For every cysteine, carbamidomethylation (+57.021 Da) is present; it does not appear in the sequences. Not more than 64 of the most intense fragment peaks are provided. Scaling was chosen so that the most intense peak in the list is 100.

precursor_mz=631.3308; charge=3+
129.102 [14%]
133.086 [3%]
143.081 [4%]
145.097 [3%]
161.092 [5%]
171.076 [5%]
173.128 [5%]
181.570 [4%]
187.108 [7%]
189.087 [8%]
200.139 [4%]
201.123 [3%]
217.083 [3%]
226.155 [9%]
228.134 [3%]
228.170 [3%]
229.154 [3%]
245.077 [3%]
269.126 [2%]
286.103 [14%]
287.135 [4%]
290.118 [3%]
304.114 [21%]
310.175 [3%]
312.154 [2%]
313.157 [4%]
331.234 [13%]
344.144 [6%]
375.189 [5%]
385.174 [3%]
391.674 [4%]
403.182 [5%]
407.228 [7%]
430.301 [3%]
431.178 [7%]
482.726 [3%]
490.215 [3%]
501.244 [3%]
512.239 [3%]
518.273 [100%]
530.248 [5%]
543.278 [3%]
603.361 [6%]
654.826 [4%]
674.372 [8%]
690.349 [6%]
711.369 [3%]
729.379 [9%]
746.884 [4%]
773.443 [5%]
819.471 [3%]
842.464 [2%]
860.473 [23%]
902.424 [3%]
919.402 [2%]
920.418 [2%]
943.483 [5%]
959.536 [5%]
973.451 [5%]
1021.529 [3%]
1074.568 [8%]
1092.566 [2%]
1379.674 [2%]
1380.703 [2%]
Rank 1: ATNLLASEASDKGNLPKY
Chance of being right: 90%
PTMs: none; Share of listed intensity explained: 10%; Protein: WD repeat-containing protein 7 (WDR7, Q9Y4E6); Residues: 652-669; Protein's organism: Homo sapiens; Precursor neutral mass: 1890.971 Da
What each peak is:
| m/z | ion |
|---|---|
| 145.10 | a2 |
| 269.13 | b3-H2O |
| 287.14 | b3 |
| 310.18 | y2 |
| 407.23 | y3 |
| 654.83 | y12(2+) |
| 690.35 | y13(2+) |
| 746.88 | y14(2+) |
| 819.47 | y7 |
| 1021.53 | y9 |
| 1092.57 | y10 |
| 1379.67 | y13 |
Probable second peptide in the scan: STDVSVDEVKAL [z=2] - b2 189.09, b3 304.11, y3 331.23, b4 403.18, y4 430.30, b5 490.22, y6 674.37, y7 773.44, y8 860.47, y9 959.54, y10 1074.57

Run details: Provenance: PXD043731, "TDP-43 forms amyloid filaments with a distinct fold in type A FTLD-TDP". The material is from Homo sapiens. Sarkosyl-insoluble, pronase-treated TDP-43 filaments dissolved in HFIP, reduced, alkylated, chymotrypsin-digested, STAGE-tip fractionated; nanoLC C18 (HSS T3) on Orbitrap Eclipse, DDA HCD MS2. The protease here was chymotrypsin. The fragmentation method was HCD, and the measurements were made on Orbitrap Eclipse.